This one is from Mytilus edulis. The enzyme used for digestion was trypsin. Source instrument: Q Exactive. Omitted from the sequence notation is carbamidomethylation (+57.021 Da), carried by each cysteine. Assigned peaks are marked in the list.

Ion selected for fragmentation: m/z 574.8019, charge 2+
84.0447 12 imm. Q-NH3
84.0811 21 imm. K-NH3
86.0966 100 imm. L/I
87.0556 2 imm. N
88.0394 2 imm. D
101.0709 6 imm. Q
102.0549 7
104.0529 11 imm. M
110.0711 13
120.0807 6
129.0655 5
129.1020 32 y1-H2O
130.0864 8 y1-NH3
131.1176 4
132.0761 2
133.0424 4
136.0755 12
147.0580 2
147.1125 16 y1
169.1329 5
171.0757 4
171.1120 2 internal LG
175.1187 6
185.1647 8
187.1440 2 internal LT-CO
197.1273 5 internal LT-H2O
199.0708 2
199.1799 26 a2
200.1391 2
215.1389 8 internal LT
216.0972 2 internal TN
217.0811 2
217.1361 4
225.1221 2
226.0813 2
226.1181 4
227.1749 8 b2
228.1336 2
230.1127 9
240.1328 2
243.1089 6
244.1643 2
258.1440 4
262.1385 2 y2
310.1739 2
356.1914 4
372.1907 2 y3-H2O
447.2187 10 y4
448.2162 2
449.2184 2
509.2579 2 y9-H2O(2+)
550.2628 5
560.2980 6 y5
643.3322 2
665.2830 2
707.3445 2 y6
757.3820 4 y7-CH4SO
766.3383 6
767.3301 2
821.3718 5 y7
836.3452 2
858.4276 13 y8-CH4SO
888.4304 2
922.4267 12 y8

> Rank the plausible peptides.
LLTNM(ox)LGQDK [secure]

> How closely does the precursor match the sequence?
That is an error of -1.3 ppm, since the calculated m/z is 574.8026.

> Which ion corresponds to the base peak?
The ion imm. L/I gives the peak at m/z 86.0966; it corresponds to the immonium ion of leucine or isoleucine.

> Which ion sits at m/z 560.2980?
You are looking at y5 at m/z 560.2980, which corresponds to the last 5 residues (LGQDK), charge 1+.

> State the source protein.
Serine/threonine-protein phosphatase 6 regulatory subunit 1,Serine/threonine-protein phosphatase 6 regulatory subunit 3 (MEDL_39298, A0A8S3T6W0), residues 93 to 102; it is shared, with other genes numbering 1.